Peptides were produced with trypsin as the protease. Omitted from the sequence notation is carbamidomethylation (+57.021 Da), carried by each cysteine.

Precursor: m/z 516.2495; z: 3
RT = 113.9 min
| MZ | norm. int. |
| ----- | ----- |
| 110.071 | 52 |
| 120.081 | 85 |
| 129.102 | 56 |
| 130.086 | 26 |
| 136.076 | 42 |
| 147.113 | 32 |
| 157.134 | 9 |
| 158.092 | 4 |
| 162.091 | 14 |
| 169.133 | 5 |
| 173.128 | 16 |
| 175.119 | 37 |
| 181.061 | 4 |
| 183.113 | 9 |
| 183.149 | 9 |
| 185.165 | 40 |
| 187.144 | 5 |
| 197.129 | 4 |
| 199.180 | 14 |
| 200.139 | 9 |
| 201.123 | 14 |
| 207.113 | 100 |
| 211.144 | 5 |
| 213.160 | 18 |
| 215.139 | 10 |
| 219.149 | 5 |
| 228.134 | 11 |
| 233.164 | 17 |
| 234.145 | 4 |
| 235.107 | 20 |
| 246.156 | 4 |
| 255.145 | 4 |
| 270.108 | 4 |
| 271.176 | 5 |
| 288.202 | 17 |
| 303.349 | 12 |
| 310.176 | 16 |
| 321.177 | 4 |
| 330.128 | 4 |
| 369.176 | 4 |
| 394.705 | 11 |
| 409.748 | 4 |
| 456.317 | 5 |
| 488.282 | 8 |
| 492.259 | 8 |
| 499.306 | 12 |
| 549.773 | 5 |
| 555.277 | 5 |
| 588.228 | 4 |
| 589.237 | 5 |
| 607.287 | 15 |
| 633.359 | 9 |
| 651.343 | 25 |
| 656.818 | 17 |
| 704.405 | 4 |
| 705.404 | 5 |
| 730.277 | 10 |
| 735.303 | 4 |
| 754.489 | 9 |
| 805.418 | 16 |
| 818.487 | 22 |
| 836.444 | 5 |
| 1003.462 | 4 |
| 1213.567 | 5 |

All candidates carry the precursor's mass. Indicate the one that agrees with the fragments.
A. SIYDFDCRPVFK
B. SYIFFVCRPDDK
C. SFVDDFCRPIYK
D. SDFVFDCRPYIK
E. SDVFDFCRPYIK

C, SFVDDFCRPIYK. Matched b and y ions stand at 3 for A, 1 for B, 9 for C, 3 for D and 4 for E.

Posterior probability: 0.99
Peak identities:
| m/z | ion |
|---|---|
| 120.081 | Imm-F |
| 129.102 | y1-H2O+ |
| 130.086 | y1-NH3+ |
| 136.076 | Imm-Y |
| 147.113 | y1+ |
| 207.113 | a2+ |
| 235.107 | b2+ |
| 310.176 | y2+ |
| 330.128 | int VDD |
| 492.259 | y7++ |
| 549.773 | y8++ |
| 607.287 | y9++ |
| 656.818 | y10++ |
| 836.444 | y6+ |
| 1213.567 | y9+ |